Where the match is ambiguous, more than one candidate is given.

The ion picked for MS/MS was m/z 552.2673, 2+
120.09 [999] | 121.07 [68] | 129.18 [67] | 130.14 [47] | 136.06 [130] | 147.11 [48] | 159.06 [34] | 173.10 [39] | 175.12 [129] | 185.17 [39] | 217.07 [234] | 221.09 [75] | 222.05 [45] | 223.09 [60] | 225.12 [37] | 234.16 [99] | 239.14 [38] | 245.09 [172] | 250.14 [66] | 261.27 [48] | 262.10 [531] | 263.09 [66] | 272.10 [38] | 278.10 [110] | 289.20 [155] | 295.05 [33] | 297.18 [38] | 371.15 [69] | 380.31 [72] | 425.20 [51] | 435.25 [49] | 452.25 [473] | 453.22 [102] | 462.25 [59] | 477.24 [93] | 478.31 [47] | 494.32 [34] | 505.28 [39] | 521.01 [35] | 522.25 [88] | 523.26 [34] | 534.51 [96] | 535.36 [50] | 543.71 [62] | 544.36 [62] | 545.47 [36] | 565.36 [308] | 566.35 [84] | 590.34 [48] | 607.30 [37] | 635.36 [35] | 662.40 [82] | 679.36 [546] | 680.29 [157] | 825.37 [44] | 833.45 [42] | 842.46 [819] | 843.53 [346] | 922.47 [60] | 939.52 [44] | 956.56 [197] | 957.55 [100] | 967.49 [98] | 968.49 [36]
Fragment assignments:
ion	m/z
y1 +R	175.12
y2 +N	289.20
y3 +Y	452.25
y4 +I	565.36
y5 +N	679.36
y6 +Y	842.46
y7 +N	956.56
b2 +FN	262.10
b3 +Y	425.20
y2-17	272.10
y3-17	435.25
y5-17	662.40
y6-17	825.37
y7-17	939.52
b2-17	245.09
b4-17	522.25
b5-17	635.36
a2	234.16
immonium Y	136.06
y3 M+1	453.22
b4-17 M+1	523.26
y4 M+1	566.35
y5 M+1	680.29
y6 M+1	843.53
y7 M+1	957.55
Top candidate: FNYNIYNR
Match probability: 0.99
Monoisotopic mass: 1102.5196 Da; Precursor mass error: +0.4 ppm; Cleavages seen: 7 of 7; Measured neutral mass: 1102.520 Da

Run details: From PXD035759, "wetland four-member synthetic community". Sample details: organism: Ruminiclostridium cellulolyticum + Desulfovibrio vulgaris + Methanospirillum hungatei + Methanosaeta concilii; strain: H10 + Hildenborough + JF-1 + GP6; material: cells (quad-culture cell pellet); medium: modified VM medium with 10 g/L cellulose. The enzyme used for digestion was trypsin. Note that the data were acquired on LTQ Orbitrap Elite with HCD fragmentation. MS2 resolution: low (0.5 m/z tolerance).